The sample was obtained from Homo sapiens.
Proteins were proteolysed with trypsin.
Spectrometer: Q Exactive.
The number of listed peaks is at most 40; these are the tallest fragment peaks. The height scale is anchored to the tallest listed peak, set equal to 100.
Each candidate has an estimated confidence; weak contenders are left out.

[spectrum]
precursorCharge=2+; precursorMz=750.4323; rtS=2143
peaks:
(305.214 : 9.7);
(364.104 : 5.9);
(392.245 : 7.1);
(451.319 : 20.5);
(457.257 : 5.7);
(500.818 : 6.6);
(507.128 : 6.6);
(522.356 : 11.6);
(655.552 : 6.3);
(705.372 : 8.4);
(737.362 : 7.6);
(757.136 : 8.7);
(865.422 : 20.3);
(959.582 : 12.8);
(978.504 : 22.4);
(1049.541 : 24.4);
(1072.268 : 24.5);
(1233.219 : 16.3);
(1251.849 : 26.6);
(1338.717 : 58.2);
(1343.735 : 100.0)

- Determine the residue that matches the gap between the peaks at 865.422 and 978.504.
  Spacing 113.082 -> leucine or isoleucine (L/I), residue mass 113.084.

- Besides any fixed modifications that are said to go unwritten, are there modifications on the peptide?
  Yes (a TMTpro tag on the N-terminus and a TMTpro tag on K8).

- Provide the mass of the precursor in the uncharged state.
  Using (m/z − 1.00728) × 2, the mass is 1498.850 Da.

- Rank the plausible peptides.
  [+304.2071]-SSEEQIAK[+304.2071]
P(correct): 0.99

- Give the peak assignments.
  cleaved tag 305.214 | b1 392.245 | y1 451.319 | y2 522.356 | b4 737.362 | b5 865.422 | b6 978.504 | b7 1049.541